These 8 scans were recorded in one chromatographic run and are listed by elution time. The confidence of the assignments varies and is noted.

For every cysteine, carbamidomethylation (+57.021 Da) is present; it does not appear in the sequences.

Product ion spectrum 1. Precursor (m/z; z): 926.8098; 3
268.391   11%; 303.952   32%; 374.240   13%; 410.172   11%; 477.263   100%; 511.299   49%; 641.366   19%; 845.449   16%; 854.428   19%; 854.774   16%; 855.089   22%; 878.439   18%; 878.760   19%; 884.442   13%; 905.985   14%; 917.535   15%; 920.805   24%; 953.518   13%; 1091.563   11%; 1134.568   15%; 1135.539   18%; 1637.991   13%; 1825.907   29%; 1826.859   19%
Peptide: IRDSLRPDHGQYMIKVENDHGVAK (about even)
Observed mass: 2777.408 Da
What each peak is:
m/z 477.263: b8^2
m/z 511.299: y5
m/z 1825.907: y16
m/z 920.805: precursor-H2O^3
m/z 1134.568: b19^2
m/z 953.518: b8
m/z 374.240: y4

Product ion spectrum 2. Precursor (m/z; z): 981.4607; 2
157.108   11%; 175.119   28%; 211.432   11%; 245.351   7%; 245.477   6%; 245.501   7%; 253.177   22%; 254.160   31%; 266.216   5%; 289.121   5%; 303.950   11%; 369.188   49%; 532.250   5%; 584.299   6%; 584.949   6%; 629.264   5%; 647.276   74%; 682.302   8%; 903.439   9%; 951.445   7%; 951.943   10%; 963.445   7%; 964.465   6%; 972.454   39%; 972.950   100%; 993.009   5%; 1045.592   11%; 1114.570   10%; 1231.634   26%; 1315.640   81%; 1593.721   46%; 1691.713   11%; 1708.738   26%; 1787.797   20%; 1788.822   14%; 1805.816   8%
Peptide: RPDYDGGSPNLSYHVER (highly likely)
Precursor error: +2.1 ppm; Cleavages seen: 7 of 16; Observed mass: 1960.907 Da; Residues the ladder does not order: G6-S8, P9-E16
What each peak is:
m/z 972.950: precursor-NH3^2
m/z 1315.640: y12
m/z 647.276: b5
m/z 369.188: b3
m/z 1593.721: y14
m/z 972.454: precursor-H2O^2
m/z 254.160: b2
m/z 175.119: y1
m/z 1708.738: y15
m/z 1787.797: b16
m/z 157.108: y1-H2O
m/z 1691.713: y15-NH3
m/z 1114.570: y9
m/z 1805.816: y16
m/z 629.264: b5-H2O
m/z 532.250: b4

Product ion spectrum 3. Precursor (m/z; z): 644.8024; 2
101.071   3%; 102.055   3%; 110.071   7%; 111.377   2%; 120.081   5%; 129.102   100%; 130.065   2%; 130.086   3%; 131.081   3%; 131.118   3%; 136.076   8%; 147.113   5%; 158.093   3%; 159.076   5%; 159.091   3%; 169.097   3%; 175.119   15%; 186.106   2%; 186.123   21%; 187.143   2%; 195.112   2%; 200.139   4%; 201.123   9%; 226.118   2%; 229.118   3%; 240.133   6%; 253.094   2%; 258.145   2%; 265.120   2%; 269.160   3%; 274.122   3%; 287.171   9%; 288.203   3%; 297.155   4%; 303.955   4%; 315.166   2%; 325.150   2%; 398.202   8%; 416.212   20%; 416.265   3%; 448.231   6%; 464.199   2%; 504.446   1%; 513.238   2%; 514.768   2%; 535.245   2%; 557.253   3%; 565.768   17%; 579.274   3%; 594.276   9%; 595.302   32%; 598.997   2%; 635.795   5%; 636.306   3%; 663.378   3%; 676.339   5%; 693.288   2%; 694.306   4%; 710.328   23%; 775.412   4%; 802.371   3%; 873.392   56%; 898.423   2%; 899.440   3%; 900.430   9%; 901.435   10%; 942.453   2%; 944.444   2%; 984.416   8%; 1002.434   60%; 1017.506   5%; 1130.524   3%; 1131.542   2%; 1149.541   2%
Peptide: TGKEYDFCIR (almost certain)
Precursor error: -1.2 ppm; Cleavages seen: 9 of 9; Observed mass: 1287.590 Da; Residues the ladder does not order: none
What each peak is:
m/z 1002.434: y7
m/z 873.392: y6
m/z 595.302: y4
m/z 710.328: y5
m/z 186.123: int(GK)
m/z 416.212: b4
m/z 565.768: y8^2
m/z 175.119: y1
m/z 287.171: b3
m/z 594.276: y9^2
m/z 984.416: y7-H2O
m/z 398.202: b4-H2O
m/z 136.076: immonium Y
m/z 448.231: y3
m/z 240.133: int(KE-H2O)
m/z 159.076: b2
m/z 120.081: immonium F
m/z 635.795: precursor-H2O^2
m/z 694.306: b6
m/z 297.155: int(GKE-H2O)
m/z 269.160: b3-H2O
m/z 288.203: y2
m/z 579.274: b5
m/z 1130.524: y8
m/z 274.122: int(CI)
m/z 102.055: immonium E
m/z 557.253: y8-NH3^2
m/z 131.081: a2
m/z 158.093: y1-NH3
m/z 258.145: int(KE)
m/z 315.166: int(GKE)

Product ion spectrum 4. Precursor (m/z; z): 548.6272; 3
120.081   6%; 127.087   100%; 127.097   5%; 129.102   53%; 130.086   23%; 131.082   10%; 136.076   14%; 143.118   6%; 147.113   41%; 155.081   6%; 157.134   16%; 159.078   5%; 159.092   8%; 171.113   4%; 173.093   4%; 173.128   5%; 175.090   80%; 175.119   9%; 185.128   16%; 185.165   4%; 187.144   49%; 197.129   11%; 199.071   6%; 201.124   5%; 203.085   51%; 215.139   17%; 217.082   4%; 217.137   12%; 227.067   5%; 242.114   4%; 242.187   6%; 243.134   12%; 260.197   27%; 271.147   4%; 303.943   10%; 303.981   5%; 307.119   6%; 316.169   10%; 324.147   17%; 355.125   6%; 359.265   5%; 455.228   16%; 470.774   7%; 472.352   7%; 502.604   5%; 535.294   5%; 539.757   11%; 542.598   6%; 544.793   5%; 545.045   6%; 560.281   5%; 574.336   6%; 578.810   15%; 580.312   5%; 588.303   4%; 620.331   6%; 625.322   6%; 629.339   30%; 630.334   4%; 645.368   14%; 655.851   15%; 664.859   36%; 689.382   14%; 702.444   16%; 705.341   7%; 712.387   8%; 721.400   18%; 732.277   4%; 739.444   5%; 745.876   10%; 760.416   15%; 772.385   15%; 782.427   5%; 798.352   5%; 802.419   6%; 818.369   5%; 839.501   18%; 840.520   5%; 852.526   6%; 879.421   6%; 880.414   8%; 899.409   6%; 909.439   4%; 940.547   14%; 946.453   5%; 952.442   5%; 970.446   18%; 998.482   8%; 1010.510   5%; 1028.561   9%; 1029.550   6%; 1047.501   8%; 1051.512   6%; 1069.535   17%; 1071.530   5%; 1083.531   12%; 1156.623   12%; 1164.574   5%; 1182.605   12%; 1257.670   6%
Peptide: AMIATSETHTELVIK (almost certain)
Precursor error: -0.1 ppm; Cleavages seen: 12 of 14; Observed mass: 1642.860 Da; Residues the ladder does not order: A1-M2, T10-E11
What each peak is:
m/z 175.090: a2
m/z 129.102: y1-H2O
m/z 203.085: b2
m/z 147.113: y1
m/z 664.859: y12^2
m/z 629.339: y11^2
m/z 260.197: y2
m/z 130.086: y1-NH3
m/z 839.501: y7
m/z 721.400: y13^2
m/z 702.444: y6
m/z 655.851: y12-H2O^2
m/z 578.810: y10^2
m/z 940.547: y8
m/z 1156.623: y10
m/z 316.169: b3
m/z 472.352: y4
m/z 470.774: y8^2
m/z 620.331: y11-H2O^2
m/z 1257.670: y11
m/z 242.187: y2-H2O
m/z 535.294: y9^2
m/z 359.265: y3

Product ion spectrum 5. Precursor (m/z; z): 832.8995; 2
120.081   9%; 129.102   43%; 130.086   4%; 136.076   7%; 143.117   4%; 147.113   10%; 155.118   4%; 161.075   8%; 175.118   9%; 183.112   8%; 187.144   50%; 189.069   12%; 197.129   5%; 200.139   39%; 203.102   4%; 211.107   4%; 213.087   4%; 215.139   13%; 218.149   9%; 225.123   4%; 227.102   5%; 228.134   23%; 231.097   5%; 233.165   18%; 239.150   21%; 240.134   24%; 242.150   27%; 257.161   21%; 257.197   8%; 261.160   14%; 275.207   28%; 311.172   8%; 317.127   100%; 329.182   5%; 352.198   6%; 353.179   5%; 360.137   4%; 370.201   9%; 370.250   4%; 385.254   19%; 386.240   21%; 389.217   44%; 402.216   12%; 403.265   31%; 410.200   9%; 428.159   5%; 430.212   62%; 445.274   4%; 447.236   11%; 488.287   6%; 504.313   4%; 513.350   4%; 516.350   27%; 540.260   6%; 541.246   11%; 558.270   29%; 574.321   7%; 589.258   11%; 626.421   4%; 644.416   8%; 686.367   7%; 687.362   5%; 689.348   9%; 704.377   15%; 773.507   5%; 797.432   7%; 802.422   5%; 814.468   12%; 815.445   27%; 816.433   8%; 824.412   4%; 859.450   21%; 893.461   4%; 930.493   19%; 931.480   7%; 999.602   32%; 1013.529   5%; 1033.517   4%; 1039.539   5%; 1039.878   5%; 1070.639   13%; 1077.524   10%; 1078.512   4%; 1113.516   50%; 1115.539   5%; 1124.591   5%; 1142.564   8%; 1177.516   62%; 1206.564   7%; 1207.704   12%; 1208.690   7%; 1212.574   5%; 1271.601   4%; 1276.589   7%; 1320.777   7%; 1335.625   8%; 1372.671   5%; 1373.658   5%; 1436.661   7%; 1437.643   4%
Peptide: NLTEEM[Oxidation]AGLDENIAK via the M+1 peak (highly likely)
Cleavages seen: 12 of 14; Observed mass: 1663.784 Da (M+1 peak); Residues the ladder does not order: N1-L2, N12-I13
What each peak is:
m/z 129.102: y1-H2O
m/z 200.139: a2
m/z 228.134: b2
m/z 859.450: y8
m/z 930.493: y9
m/z 1077.524: y10
m/z 147.113: y1
m/z 689.348: y6
m/z 218.149: y2
m/z 1335.625: y12
m/z 1142.564: y11-CH4SO
m/z 311.172: b3-H2O
m/z 1436.661: y13
m/z 1206.564: y11
m/z 574.321: y5
m/z 329.182: b3
m/z 802.422: y7
m/z 1013.529: y10-CH4SO
m/z 130.086: y1-NH3
m/z 445.274: y4
m/z 211.107: b2-NH3

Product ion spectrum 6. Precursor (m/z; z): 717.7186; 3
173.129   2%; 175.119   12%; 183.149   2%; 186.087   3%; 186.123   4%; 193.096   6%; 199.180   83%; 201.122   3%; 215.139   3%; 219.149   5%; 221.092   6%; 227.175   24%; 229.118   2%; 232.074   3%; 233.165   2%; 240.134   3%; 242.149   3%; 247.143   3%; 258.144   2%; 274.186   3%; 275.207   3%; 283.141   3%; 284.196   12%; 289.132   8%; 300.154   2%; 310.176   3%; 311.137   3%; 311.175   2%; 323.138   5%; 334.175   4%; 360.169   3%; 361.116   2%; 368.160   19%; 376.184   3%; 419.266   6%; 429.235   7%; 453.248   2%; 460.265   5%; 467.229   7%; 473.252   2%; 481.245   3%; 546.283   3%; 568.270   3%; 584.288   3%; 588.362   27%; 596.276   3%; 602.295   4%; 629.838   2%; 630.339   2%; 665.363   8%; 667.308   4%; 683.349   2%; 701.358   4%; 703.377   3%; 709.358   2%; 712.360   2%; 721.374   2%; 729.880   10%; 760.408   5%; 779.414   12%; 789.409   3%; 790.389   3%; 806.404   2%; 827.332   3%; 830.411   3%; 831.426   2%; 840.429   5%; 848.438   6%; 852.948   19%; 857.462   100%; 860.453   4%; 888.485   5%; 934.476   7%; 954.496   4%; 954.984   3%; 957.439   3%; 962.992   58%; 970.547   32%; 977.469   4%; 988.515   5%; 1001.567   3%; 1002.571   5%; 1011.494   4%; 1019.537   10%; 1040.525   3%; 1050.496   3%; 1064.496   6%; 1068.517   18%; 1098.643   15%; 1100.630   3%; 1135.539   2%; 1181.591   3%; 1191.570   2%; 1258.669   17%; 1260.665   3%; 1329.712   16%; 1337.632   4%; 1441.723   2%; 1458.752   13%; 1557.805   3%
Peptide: IIGYFVEACKLPGDKWVR (almost certain)
Precursor error: -0.3 ppm; Cleavages seen: 16 of 17; Observed mass: 2150.134 Da; Residues the ladder does not order: G13-D14
What each peak is:
m/z 857.462: y7
m/z 199.180: a2
m/z 962.992: y16^2
m/z 970.547: y8
m/z 588.362: y4
m/z 227.175: b2
m/z 852.948: y14^2
m/z 368.160: int(GYF)
m/z 1258.669: y10
m/z 1329.712: y11
m/z 1098.643: y9
m/z 1458.752: y12
m/z 284.196: b3
m/z 175.119: y1
m/z 779.414: y13^2
m/z 729.880: y12^2
m/z 1019.537: y17^2
m/z 289.132: int(CK)
m/z 665.363: y11^2
m/z 467.229: int(GYFV)
m/z 934.476: y15^2
m/z 429.235: y7^2
m/z 193.096: int(GY-CO)
m/z 221.092: int(GY)
m/z 760.408: y6
m/z 460.265: y3
m/z 840.429: y7-NH3
m/z 219.149: int(FV-CO)
m/z 334.175: int(IGY)
m/z 232.074: int(AC)
m/z 481.245: int(IGYF)
m/z 1557.805: y13
m/z 283.141: int(YF-CO)
m/z 247.143: int(FV)
m/z 1181.591: b10
m/z 274.186: y2
m/z 376.184: int(FVE)
m/z 360.169: int(ACK)
m/z 311.137: int(YF)
m/z 201.122: int(VE-CO)
m/z 229.118: int(VE)
m/z 361.116: int(EAC)
m/z 473.252: int(ACKL)
m/z 300.154: int(VEA)
m/z 630.339: y10^2 13C
m/z 629.838: y10^2
m/z 683.349: int(PGDKWV)
m/z 721.374: y12-NH3^2
m/z 1441.723: y12-NH3

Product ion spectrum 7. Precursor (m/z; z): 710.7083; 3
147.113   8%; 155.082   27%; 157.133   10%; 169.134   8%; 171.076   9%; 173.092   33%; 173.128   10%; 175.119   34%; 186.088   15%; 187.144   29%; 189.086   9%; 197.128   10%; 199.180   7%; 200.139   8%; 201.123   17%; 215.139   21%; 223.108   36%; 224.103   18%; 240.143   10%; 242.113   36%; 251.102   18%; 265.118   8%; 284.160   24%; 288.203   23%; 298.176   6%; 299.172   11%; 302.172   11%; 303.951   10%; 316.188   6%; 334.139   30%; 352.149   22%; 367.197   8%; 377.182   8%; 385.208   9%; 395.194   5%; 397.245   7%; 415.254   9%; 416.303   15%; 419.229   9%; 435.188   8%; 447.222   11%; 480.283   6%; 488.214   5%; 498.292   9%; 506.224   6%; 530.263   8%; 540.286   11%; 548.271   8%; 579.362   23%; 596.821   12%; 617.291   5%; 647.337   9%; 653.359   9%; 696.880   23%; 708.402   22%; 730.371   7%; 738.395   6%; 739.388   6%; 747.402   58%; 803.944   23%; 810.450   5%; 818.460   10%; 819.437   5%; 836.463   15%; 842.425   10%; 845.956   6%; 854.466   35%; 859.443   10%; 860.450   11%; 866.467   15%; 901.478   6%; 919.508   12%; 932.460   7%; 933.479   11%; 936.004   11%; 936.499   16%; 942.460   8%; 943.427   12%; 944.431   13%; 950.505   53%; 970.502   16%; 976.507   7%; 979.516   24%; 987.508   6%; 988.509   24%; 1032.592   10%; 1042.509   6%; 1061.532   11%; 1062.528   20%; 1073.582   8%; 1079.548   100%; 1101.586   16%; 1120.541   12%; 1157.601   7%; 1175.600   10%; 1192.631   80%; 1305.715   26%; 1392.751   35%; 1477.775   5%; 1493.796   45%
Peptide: ATSYTITSLIENQEYKIR (almost certain)
Precursor error: +1.2 ppm; Cleavages seen: 15 of 17; Observed mass: 2129.103 Da; Residues the ladder does not order: A1-T2, Y15-K16
What each peak is:
m/z 1079.548: y8
m/z 1192.631: y9
m/z 747.402: y12^2
m/z 950.505: y7
m/z 1493.796: y12
m/z 223.108: int(SY-CO)
m/z 242.113: b3-H2O
m/z 1392.751: y11
m/z 854.466: y14^2
m/z 175.119: y1
m/z 173.092: b2
m/z 334.139: int(TSY-H2O)
m/z 187.144: int(TI-CO)
m/z 155.082: b2-H2O
m/z 1305.715: y10
m/z 979.516: y16^2
m/z 284.160: int(ITS-H2O)
m/z 803.944: y13^2
m/z 696.880: y11^2
m/z 288.203: y2
m/z 579.362: y4
m/z 708.402: y5
m/z 352.149: int(TSY)
m/z 215.139: int(TI)
m/z 1062.528: y8-NH3
m/z 251.102: int(SY)
m/z 201.123: int(SL)
m/z 970.502: y16-H2O^2
m/z 936.499: y15^2 13C
m/z 836.463: y6
m/z 596.821: y9^2
m/z 302.172: int(ITS)
m/z 936.004: y15^2
m/z 1061.532: y8-H2O
m/z 933.479: y7-NH3
m/z 173.128: int(SL-CO)
m/z 1175.600: y9-NH3
m/z 818.460: y6-H2O
m/z 197.128: int(TI-H2O)
m/z 415.254: int(ITSL)
m/z 189.086: int(TS)
m/z 171.076: int(TS-H2O)
m/z 653.359: y10^2
m/z 265.118: int(YT)
m/z 200.139: y3-NH3^2
m/z 738.395: y12-H2O^2
m/z 506.224: b5-H2O
m/z 298.176: int(TIT-H2O)
m/z 316.188: int(TIT)
m/z 845.956: y14-NH3^2
m/z 819.437: y6-NH3

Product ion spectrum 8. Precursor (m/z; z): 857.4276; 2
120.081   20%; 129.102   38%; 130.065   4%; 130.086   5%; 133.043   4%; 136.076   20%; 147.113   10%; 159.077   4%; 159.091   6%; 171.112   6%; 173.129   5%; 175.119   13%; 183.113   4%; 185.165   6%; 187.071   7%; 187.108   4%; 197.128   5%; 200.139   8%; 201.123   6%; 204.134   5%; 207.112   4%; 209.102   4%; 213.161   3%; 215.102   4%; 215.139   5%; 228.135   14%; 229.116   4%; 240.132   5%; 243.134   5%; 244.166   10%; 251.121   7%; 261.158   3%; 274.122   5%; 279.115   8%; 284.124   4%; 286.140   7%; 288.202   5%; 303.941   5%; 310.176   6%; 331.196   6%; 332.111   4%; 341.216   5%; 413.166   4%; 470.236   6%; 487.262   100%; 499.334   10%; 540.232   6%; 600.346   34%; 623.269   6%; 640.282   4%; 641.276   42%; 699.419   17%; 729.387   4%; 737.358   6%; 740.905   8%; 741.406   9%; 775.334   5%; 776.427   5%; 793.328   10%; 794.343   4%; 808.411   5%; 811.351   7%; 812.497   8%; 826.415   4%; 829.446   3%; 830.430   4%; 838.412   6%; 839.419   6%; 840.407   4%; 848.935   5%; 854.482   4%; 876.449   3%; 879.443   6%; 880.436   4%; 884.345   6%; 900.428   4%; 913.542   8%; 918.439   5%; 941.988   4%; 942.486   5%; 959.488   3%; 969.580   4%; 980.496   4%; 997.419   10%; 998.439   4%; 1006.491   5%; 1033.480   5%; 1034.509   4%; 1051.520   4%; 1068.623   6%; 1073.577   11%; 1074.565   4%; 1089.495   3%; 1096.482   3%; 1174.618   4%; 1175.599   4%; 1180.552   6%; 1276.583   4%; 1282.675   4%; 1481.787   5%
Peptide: [Gln->pyro-Glu]-QVVDDTCTLVIPQSR (almost certain)
Precursor error: +0.2 ppm; Cleavages seen: 9 of 14; Observed mass: 1712.841 Da; Residues the ladder does not order: Q1-V3, P12-S14
What each peak is:
m/z 487.262: y4
m/z 641.276: b6
m/z 600.346: y5
m/z 699.419: y6
m/z 175.119: y1
m/z 1073.577: y9
m/z 997.419: b9-H2O
m/z 812.497: y7
m/z 913.542: y8
m/z 540.232: b5
m/z 470.236: y4-NH3
m/z 884.345: b8-H2O
m/z 623.269: b6-H2O
m/z 310.176: b3
m/z 183.113: a2
m/z 1174.618: y10
m/z 332.111: int(DDT)
m/z 133.043: immonium C(cam)

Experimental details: The sample was obtained from Mus musculus. The study examines brain proteome changes in a creatine transporter (Slc6a8) knockout mouse model of creatine transporter deficiency and the effect of intranasal dodecyl creatine ester treatment. Label-free proteomics was done on cortex, hippocampus, cerebellum, brain stem and muscle from wild-type, vehicle-treated knockout and treated knockout mice (8 per group). This run set holds vehicle-treated knockout and wild-type mice. Protease for the digest: trypsin. Run on Q Exactive HF, fragmented with HCD.